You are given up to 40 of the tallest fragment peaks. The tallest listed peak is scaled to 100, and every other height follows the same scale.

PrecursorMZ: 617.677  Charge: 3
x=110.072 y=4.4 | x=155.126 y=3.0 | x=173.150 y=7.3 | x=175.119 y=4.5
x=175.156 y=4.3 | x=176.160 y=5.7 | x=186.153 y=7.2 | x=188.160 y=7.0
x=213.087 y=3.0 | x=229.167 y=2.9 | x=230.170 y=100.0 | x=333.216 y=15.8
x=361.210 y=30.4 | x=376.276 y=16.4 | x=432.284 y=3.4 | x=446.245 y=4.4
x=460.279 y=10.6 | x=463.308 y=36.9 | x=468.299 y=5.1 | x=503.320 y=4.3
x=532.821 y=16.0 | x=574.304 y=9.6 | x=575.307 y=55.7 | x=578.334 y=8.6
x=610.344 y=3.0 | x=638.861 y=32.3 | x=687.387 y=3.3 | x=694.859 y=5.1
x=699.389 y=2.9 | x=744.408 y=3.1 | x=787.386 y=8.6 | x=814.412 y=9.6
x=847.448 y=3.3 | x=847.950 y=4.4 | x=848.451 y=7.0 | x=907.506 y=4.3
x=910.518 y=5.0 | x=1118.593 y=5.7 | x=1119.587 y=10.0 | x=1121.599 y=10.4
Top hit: [+229.1629]-MVDPDEK[+229.1629]DSK[+229.1629]
Posterior probability: 99%
Could also be: -
PTMs: a TMT 6/10/11-plex tag on the N-terminus, a TMT 6/10/11-plex tag on K7 and a TMT 6/10/11-plex tag on K10 | Calculated mass: 1850.0064 Da | Intensity explained: 74% | Cleavages seen: 8 of 9 | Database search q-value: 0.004 | From protein: thioredoxin-dependent peroxiredoxin (KIW84_072235, A0A9D4ZWX1) | Location: 122-131 | Species: Pisum sativum | Observed mass: 1850.009 Da
Peak identities: whole tag (230.17), b(3)+ (575.31), y(2)+ (463.31), y(7)++ (638.86), b(1)+ (361.21), y(1)+ (376.28), y(5)++ (532.82), a(1)+ (333.22), b(2)+ (460.28), int(PDEK[+229.1629]D) (814.41), b(5)+ (787.39), y(3)+ (578.33), b(8)++ (694.86), y(4)++ (468.30), a(2)+ (432.28), int(DP) (213.09), int(PDEK[+229.1629]) (699.39)

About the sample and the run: The sample analysed here came from Lathyrus oleraceus subsp. oleraceus. Experimental condition: material: seed protein isolate. The proteins underwent trypsin digestion. Tandem mass spectra were obtained on Q Exactive by means of HCD fragmentation.